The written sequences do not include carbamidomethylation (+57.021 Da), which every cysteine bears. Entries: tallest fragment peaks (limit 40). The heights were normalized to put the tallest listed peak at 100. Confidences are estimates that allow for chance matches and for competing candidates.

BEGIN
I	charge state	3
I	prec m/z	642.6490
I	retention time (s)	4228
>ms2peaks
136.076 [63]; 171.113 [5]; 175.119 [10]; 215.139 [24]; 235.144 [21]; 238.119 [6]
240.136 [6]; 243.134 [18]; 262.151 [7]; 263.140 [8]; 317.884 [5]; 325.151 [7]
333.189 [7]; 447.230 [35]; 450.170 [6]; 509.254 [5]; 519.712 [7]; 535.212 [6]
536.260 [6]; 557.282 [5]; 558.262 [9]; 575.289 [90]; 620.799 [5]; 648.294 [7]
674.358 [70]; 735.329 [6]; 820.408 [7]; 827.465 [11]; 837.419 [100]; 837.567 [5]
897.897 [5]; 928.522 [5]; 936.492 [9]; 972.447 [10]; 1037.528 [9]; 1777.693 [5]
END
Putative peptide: IEQNYSGPTVYVQNASR
How sure: confident
Monoisotopic mass: 1924.9279 Da | Precursor mass error: -1.4 ppm | Share of listed intensity explained: 84% | Bond coverage: 12 of 16 | Source protein: Methionine synthase (metH, P13009) | Location: 846-862 | Organism: Escherichia coli | Precursor neutral mass: 1924.925 Da | Order not fixed by the main ion series: I1-E2, Q3-Y5, G7-P8
Annotation:
m/z 136.076: immonium Y
m/z 175.119: y1
m/z 215.139: a2
m/z 235.144: internal VY-CO
m/z 243.134: b2
m/z 262.151: y2
m/z 263.140: internal VY
m/z 333.189: y3
m/z 447.230: y4
m/z 535.212: internal EQNY
m/z 557.282: y5-H2O
m/z 558.262: y5-NH3
m/z 575.289: y5
m/z 648.294: b5
m/z 674.358: y6
m/z 735.329: b6
m/z 837.419: y7
m/z 936.492: y8
m/z 972.447: b9-H2O
m/z 1037.528: y9

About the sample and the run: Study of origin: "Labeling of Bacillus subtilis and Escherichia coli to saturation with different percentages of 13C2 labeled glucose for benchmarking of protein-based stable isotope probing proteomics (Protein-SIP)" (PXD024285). The study covers Escherichia coli and Bacillus subtilis subsp. subtilis 6051-HGW. The sample: strain: K12; material: cells; medium: M9 minimal medium with glucose; treatment: glucose-2-13C labeling; dose: 0% 13C2 glucose (natural abundance). The proteins underwent trypsin digestion. The instrument was Q Exactive Plus, and the fragmentation method was HCD.